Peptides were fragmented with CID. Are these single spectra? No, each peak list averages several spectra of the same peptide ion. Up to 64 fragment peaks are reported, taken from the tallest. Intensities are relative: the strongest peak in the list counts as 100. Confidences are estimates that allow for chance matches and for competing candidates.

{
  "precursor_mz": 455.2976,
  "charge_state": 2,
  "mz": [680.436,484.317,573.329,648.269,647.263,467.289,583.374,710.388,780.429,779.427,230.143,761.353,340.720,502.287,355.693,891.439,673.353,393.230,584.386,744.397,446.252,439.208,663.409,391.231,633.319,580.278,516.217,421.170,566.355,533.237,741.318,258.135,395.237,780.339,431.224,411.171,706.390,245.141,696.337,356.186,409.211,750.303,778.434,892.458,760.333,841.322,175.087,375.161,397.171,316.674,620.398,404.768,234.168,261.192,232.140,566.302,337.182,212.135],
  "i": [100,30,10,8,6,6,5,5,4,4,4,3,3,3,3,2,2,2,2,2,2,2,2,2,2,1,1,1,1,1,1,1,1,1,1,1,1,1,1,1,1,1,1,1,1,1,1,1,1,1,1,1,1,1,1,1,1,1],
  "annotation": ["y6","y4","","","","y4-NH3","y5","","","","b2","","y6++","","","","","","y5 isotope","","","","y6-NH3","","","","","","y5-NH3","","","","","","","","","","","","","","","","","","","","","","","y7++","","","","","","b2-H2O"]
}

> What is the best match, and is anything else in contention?
TKPVPVIR
Estimated probability: 98%